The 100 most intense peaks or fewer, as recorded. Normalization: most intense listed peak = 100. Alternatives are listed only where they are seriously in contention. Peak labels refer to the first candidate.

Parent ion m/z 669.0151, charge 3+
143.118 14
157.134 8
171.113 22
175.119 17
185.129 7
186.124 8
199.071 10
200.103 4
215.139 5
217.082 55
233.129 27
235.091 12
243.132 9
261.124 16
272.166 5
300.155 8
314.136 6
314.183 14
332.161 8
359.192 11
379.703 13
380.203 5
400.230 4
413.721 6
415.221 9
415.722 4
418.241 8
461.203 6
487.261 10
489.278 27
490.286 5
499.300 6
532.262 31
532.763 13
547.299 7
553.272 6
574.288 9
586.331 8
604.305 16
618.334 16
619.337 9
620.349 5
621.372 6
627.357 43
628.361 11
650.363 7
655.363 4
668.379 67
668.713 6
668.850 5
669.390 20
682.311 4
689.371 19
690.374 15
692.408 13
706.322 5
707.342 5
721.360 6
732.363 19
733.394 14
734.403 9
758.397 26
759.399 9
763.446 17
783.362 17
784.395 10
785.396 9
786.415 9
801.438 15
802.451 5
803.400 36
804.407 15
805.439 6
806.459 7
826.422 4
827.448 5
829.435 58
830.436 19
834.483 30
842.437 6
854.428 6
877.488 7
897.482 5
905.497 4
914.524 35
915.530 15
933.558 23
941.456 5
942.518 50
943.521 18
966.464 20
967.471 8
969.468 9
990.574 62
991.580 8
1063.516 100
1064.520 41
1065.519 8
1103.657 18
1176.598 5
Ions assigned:
mz,ion
1063.516,y_10
829.435,b_8
942.518,b_9
627.357,b_6
1064.520,y_10 13C
803.400,y_8
914.524,a_9
532.262,y_10(2+)
489.278,y_5
758.397,b_7
966.464,y_9
732.363,y_7
830.436,b_8 13C
943.521,b_9 13C
175.119,y_1
604.305,y_6
801.438,a_8
915.530,a_9 13C
804.407,y_8 13C
314.183,b_6(2+)
532.763,y_10(2+) 13C
379.703,b_7(2+)
628.361,b_6 13C
415.221,b_8(2+)
759.399,b_7 13C
418.241,y_4
332.161,internal PYA
967.471,y_9 13C
1065.519,y_10 13C2
499.300,b_5
380.203,b_7(2+) 13C
1176.598,y_11
490.286,y_5 13C
400.230,y_4-H2O
415.722,b_8(2+) 13C
Call: RTGLAQMALPYAQDAGVSR (0.99)
Mods: none
Formula: C85H141N27O27S
Share of listed intensity explained: 48%
Backbone bonds with an ion: 12 of 18
From protein: Heat shock protein 70 family protein (MXAN_5322, Q1D1K1)
Residues: 360-378
Organism: Myxococcus xanthus
Observed mass: 2004.023 Da
Residues the ladder does not order: R1-A5, G16-S18
Likely interfering peptide: IASVIHAAAVGLES (2+), giving b_2 185.129, y_2 235.091, b_6 621.372, b_7 692.408, b_8 763.446, b_9 834.483, b_10 933.558, b_11 990.574, b_12 1103.657

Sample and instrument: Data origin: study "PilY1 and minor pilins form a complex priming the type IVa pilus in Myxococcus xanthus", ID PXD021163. The specimen is from Myxococcus xanthus DK 1622. Sample details: strain: DK1622 derivative. For digestion, trypsin was used. Which instrument? Q Exactive.